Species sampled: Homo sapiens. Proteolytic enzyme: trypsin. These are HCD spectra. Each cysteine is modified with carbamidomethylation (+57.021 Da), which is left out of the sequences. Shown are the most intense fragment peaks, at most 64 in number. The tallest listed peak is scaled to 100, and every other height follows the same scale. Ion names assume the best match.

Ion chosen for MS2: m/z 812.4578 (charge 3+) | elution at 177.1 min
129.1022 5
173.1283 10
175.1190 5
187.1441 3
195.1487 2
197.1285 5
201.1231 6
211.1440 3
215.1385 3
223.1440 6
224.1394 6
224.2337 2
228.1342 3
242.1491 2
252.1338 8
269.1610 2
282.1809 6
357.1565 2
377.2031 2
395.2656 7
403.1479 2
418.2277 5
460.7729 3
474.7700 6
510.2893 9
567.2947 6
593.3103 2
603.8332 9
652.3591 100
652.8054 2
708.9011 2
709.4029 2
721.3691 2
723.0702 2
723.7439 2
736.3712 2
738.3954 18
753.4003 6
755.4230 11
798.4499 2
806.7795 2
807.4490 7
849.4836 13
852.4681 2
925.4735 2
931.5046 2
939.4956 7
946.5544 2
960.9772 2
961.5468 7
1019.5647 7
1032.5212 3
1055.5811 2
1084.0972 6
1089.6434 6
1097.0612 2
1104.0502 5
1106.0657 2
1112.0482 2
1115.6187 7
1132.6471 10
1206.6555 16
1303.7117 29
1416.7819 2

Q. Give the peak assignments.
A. 175.12 (y1 +R), 753.40 (y6), 377.20 (y6²⁺), 852.47 (y7 +V), 939.50 (y8 +S), 1206.66 (y11 +PGL), 603.83 (y11²⁺), 1303.71 (y12 +P), 652.36 (y12²⁺), 1416.78 (y13 +L), 708.90 (y13²⁺), 849.48 (y16²⁺ +PLA), 1084.10 (y20²⁺), 723.07 (y20³⁺), 755.42 (y21³⁺ +P), 269.16 (b2 +[+43.0058]-KP), 738.40 (b6), 418.23 (b7²⁺ +P), 474.77 (b8²⁺ +L), 1019.56 (b9 +A), 510.29 (b9²⁺), 1132.65 (b10 +L), 736.37 (y6-NH3), 961.55 (y18-NH3²⁺), 252.13 (b2-NH3), 593.31 (b5-NH3), 721.37 (b6-NH3), 931.50 (b8-NH3), 1115.62 (b10-NH3), 806.78 (precursor-NH3³⁺), 173.13 (internal-LS-CO), 201.12 (internal-LS), 211.14 (internal-PL), 242.15 (internal-LQ), 282.18 (internal-PLA), 395.27 (internal-PLAL), 567.29 (internal-PPMLQ), 709.40 (y13²⁺+i)

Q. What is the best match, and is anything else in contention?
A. [+43.0058]-KPPMLQPLALPPGLSVHQALER - 0.99